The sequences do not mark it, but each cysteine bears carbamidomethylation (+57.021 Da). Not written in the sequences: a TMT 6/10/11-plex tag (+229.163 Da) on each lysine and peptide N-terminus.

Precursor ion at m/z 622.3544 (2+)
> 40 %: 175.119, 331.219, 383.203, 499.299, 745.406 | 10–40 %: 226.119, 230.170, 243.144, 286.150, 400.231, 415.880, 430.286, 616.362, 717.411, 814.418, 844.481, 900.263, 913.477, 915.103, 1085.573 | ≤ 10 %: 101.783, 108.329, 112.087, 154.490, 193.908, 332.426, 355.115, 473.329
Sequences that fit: {"TVWEVPQR": "99%"}
Chemical formula: C54[13C]4H91N14[15N]O15 | Error: +1.5 ppm | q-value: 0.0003 | From protein: Mitogen-activated protein kinase 11 (MAPK11, Q15759) | Residues: 16-23 | Taxon: Homo sapiens | Order not fixed by the main ion series: P6-Q7
Peaks accounted for: 112.087 immonium R-NH3, 175.119 y(1)+, 226.119 int. PQ, 230.170 cleaved tag, 286.150 y(2)-NH3+, 331.219 b(1)+, 383.203 y(3)-NH3+, 400.231 y(3)+, 430.286 b(2)+, 499.299 y(4)+, 616.362 b(3)+, 717.411 a(4)+, 745.406 b(4)+, 814.418 y(6)+, 844.481 b(5)+, 913.477 y(7)+

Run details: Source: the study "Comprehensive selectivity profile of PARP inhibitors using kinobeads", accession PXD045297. Material from Homo sapiens was analysed. Sample details: material: lysate mix of HEK293, K-562, HepG2 cells and placenta; method: kinobeads pull-down, TMT labelled. Cleaved with trypsin.